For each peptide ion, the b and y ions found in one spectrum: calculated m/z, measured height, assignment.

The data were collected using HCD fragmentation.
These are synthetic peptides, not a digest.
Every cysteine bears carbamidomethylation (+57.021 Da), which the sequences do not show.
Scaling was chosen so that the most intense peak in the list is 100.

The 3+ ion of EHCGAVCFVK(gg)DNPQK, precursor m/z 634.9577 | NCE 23
147.113 22 y(1)
267.109 47 b(2)
275.171 6 y(2)
372.224 39 y(3)
407.652 18 b(7)^2
422.220 33 y(6)^2
427.139 12 b(3)
471.754 31 y(7)^2
481.186 25 b(8)^2
486.267 35 y(4)
530.721 11 b(9)^2
545.288 27 y(8)^2
555.198 16 b(5)
601.294 70 y(5)
625.303 40 y(9)^2
651.790 22 b(10)^2
654.266 40 b(6)
674.838 8 y(10)^2
709.303 22 b(11)^2
710.356 4 y(11)^2
738.867 33 y(12)^2
766.324 19 b(12)^2
814.297 29 b(7)
814.851 3 b(13)^2
818.882 88 y(13)^2
843.432 100 y(6)
878.880 23 b(14)^2
942.500 36 y(7)
961.365 40 b(8)
1060.434 20 b(9)
1089.569 20 y(8)
1249.599 6 y(9)

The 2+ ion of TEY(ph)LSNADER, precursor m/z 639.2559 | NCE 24
175.119 5 y(1)
231.098 55 b(2)
304.162 31 y(2)
419.188 13 y(3)
474.127 57 b(3)
490.226 14 y(4)
524.211 3 y(8)^2
587.211 27 b(4)
588.732 12 y(9)^2
604.269 25 y(5)
674.243 7 b(5)
691.301 67 y(6)
788.286 2 b(6)
804.385 46 y(7)
859.323 5 b(7)
974.350 8 b(8)
1047.414 100 y(8)
1176.457 2 y(9)

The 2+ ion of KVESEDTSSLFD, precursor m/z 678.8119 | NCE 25
134.045 3 y(1)
228.171 2 b(2)
281.113 100 y(2)
357.213 5 b(3)
394.197 5 y(3)
395.185 4 b(7)^2
444.245 2 b(4)
481.229 2 y(4)
482.217 4 b(9)^2
538.759 8 b(10)^2
568.261 1 y(5)
573.288 4 b(5)
612.293 8 b(11)^2
669.309 2 y(6)
688.315 4 b(6)
789.362 5 b(7)
876.395 6 b(8)
963.427 25 b(9)
1076.511 82 b(10)
1223.579 1 b(11)

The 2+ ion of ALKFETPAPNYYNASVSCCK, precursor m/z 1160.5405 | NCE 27
307.143 15 y(2)
313.223 11 b(3)
460.292 25 b(4)
467.174 11 y(3)
554.206 43 y(4)
589.334 34 b(5)
653.275 7 y(5)
690.382 81 b(6)
740.307 21 y(6)
787.435 4 b(7)
811.344 15 y(7)
815.853 4 y(14)^2
858.472 33 b(8)
866.377 3 y(15)^2
925.387 16 y(8)
1004.432 4 y(17)^2
1068.480 22 y(18)^2
1088.450 18 y(9)
1125.022 4 y(19)^2
1232.631 5 b(11)
1251.513 7 y(10)
1395.694 6 b(12)
1462.609 59 y(12)
1509.737 4 b(13)
1533.646 4 y(13)
1580.774 6 b(14)
1630.699 100 y(14)
1667.806 3 b(15)
1731.746 22 y(15)
1766.875 6 b(16)
1860.789 6 y(16)

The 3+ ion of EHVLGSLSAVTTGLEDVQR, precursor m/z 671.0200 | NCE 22
175.119 8 y(1)
267.109 6 b(2)
303.178 9 y(2)
366.177 6 b(3)
380.203 1 y(6)^2
402.246 7 y(3)
412.219 4 b(8)^2
447.738 15 b(9)^2
459.238 21 y(8)^2
479.261 6 b(4)
497.272 29 b(10)^2
509.762 24 y(9)^2
517.273 26 y(4)
536.283 1 b(5)
547.796 33 b(11)^2
559.296 7 y(10)^2
598.320 4 b(12)^2
623.315 2 b(6)
626.830 12 b(13)^2
646.315 53 y(5)
683.372 9 b(14)^2
736.399 5 b(7)
747.894 7 b(15)^2
759.400 37 y(6)
805.407 17 b(16)^2
816.421 100 y(7)
823.431 9 b(8)
854.941 5 b(17)^2
894.468 36 b(9)
917.469 55 y(8)
918.971 1 b(18)^2
993.536 30 b(10)
1018.516 60 y(9)
1094.584 8 b(11)
1117.585 6 y(10)
1252.653 4 b(13)

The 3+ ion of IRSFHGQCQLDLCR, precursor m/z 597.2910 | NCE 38
175.119 47 y(1)
270.192 10 b(2)
321.180 50 b(5)^2
335.150 18 y(2)
349.690 36 b(6)^2
357.224 16 b(3)
413.720 46 b(7)^2
448.234 100 y(3)
493.735 18 b(8)^2
504.293 51 b(4)
557.764 12 b(9)^2
563.261 67 y(4)
641.352 53 b(5)
643.790 5 y(10)^2
671.820 8 b(11)^2
676.345 60 y(5)
698.373 35 b(6)
804.403 31 y(6)
826.432 17 b(7)
964.434 43 y(7)
986.463 2 b(8)
1092.492 6 y(8)
1114.521 2 b(9)
1149.514 17 y(9)

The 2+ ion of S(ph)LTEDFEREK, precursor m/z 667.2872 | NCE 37
147.113 9 y(1)
276.155 5 y(2)
281.090 6 b(2)
354.687 4 y(5)^2
382.137 2 b(3)
412.201 5 y(6)^2
432.257 28 y(3)
476.722 3 y(7)^2
527.246 16 y(8)^2
561.299 22 y(4)
708.367 77 y(5)
823.394 100 y(6)
952.437 60 y(7)
1053.485 38 y(8)

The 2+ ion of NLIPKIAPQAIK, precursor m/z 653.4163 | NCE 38
147.113 31 y(1)
228.134 100 b(2)
260.197 10 y(2)
331.234 13 y(3)
341.218 39 b(3)
483.311 9 y(9)^2
556.345 64 y(5)
627.382 22 y(6)
679.450 4 b(6)
740.466 20 y(7)
750.487 6 b(7)
868.561 10 y(8)
965.614 61 y(9)

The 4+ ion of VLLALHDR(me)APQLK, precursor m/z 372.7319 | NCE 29
147.113 19 y(1)
213.160 8 b(2)
260.197 14 y(2)
326.854 7 y(8)^3
363.735 4 y(6)^2
364.549 7 y(9)^3
388.228 9 y(10)^3
421.248 7 y(7)^2
425.923 10 y(11)^3
485.308 10 y(4)
489.778 51 y(8)^2
546.320 49 y(9)^2
556.345 3 y(5)
581.838 100 y(10)^2
638.380 32 y(11)^2
726.462 7 y(6)
841.489 8 y(7)
978.548 6 y(8)

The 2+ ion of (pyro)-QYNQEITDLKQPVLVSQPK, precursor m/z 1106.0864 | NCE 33
147.113 15 y(1)
244.166 100 y(2)
275.103 16 b(2)
372.224 6 y(3)
389.146 42 b(3)
459.256 32 y(4)
517.204 54 b(4)
558.325 19 y(5)
646.247 90 b(5)
671.409 19 y(6)
759.331 23 b(6)
783.467 7 y(14)^2
860.378 10 b(7)
867.530 48 y(8)
975.405 4 b(8)
995.588 20 y(9)
1088.490 7 b(9)
1123.683 17 y(10)
1236.767 12 y(11)
1344.643 15 b(11)
1351.794 5 y(12)
1452.842 18 y(13)
1565.926 4 y(14)
1694.969 4 y(15)

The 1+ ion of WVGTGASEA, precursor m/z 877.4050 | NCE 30
286.155 92 b(2)
306.130 67 y(3)
343.176 36 b(3)
377.167 13 y(4)
434.188 23 y(5)
444.224 24 b(4)
501.246 16 b(5)
535.236 34 y(6)
572.283 39 b(6)
592.257 100 y(7)
691.326 23 y(8)
788.357 15 b(8)

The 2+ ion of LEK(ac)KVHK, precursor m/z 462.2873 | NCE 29
147.113 100 y(1)
243.134 38 b(2)
284.172 15 y(2)
341.224 59 y(5)^2
383.240 15 y(3)
511.335 18 y(4)
640.403 15 b(5)
681.441 78 y(5)
777.462 18 b(6)
810.483 40 y(6)

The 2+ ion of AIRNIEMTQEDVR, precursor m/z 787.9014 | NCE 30
175.119 10 y(1)
274.187 100 y(2)
341.230 5 b(3)
389.214 4 y(3)
697.399 8 b(6)
747.363 1 y(6)
828.440 3 b(7)
878.404 7 y(7)
1007.446 6 y(8)
1120.530 3 y(9)
1186.589 4 b(10)
1234.573 5 y(10)
1301.615 55 b(11)
1400.684 1 b(12)